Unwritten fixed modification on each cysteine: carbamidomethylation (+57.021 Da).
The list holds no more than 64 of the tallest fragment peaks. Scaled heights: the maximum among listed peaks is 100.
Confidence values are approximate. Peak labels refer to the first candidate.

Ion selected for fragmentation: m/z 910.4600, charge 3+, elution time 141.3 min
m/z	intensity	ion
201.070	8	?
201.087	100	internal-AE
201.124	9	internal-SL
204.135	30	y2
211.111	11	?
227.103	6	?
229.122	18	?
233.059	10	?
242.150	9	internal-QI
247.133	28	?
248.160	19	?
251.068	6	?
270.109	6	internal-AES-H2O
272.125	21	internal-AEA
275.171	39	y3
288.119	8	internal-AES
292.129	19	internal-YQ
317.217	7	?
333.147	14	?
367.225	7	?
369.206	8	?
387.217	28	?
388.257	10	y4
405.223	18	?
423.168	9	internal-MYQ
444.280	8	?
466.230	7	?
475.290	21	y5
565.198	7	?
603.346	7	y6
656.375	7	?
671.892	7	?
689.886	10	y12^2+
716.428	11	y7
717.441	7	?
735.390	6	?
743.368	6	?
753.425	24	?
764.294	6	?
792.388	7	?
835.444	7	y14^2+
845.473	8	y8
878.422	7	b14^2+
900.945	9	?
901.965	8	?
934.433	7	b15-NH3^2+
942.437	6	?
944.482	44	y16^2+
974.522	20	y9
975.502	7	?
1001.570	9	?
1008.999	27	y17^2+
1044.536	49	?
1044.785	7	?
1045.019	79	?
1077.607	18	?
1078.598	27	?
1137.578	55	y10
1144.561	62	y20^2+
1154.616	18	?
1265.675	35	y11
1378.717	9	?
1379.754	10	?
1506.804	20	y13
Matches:
1) [Acetyl]-RSRAEAESMYQIKYEELQSLAGK (prob. 99%)
Formula: C117H189N33O40S
Calculated monoisotopic mass: 2728.3490 Da
Matched intensity: 53%
Bond coverage: 16 of 22
Organism: Homo sapiens
Order not fixed by the main ion series: R1-R3, A4-A6, S8-M9, G22-K23

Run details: Organism(s): Homo sapiens. Fragmentation: HCD.